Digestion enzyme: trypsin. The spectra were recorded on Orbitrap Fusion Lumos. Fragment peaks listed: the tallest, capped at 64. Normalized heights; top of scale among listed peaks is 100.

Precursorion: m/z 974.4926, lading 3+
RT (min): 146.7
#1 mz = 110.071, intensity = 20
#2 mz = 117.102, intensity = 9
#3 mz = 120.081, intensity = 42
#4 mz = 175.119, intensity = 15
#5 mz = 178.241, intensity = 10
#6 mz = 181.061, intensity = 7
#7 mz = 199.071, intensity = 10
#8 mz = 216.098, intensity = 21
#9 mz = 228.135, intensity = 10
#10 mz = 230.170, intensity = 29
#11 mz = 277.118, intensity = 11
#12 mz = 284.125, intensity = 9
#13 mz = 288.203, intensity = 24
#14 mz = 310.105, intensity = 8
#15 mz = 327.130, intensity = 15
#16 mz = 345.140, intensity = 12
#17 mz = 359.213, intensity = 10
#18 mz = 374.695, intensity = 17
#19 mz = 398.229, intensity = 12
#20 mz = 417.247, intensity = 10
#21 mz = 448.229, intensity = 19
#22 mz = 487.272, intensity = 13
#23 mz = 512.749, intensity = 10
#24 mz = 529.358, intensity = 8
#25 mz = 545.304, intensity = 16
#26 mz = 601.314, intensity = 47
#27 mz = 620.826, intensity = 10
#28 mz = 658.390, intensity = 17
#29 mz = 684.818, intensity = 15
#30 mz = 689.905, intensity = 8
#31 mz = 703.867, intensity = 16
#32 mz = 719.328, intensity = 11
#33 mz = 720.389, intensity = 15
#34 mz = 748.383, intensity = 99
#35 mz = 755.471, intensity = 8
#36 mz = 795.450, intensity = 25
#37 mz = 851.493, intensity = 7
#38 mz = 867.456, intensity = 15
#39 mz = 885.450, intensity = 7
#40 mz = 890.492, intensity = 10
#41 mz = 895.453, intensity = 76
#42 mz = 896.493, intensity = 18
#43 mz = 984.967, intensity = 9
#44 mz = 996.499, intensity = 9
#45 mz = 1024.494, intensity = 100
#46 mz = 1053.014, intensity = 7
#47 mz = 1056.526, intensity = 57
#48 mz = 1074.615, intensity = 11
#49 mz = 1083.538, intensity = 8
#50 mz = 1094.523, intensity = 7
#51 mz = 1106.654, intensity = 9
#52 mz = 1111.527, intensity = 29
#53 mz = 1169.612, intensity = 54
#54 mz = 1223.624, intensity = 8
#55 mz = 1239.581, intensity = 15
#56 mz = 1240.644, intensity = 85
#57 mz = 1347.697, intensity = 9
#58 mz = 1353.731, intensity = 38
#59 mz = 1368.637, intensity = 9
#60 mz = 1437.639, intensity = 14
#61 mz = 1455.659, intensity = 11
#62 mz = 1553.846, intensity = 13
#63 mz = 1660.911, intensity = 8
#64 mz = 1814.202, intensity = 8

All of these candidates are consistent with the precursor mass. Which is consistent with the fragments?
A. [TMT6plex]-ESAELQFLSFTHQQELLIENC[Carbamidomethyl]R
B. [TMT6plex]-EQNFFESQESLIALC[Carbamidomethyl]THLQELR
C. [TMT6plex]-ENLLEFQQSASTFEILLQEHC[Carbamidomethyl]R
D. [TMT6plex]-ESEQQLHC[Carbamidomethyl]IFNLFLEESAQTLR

B ([TMT6plex]-EQNFFESQESLIALC[Carbamidomethyl]THLQELR).

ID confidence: 99%
Peaks accounted for: 110.071 is H immonium, 120.081 is F immonium, 175.119 is y1, 216.098 is SQ internal, 230.170 is intact tag, 277.118 is FE internal, 288.203 is y2, 327.130 is ESQ-H2O internal, 345.140 is ESQ internal, 359.213 is b1, 398.229 is y6++, 417.247 is y3, 487.272 is b2, 545.304 is y4, 601.314 is b3, 620.826 is y10++, 658.390 is y5, 720.389 is a4, 748.383 is b4, 795.450 is y6, 867.456 is a5, 895.453 is b5, 896.493 is y7, 996.499 is a6, 1024.494 is b6, 1056.526 is y8, 1083.538 is a7, 1111.527 is b7, 1169.612 is y9, 1223.624 is y10-NH3, 1239.581 is b8, 1240.644 is y10, 1353.731 is y11, 1368.637 is b9, 1437.639 is b10-H2O, 1455.659 is b10, 1553.846 is y13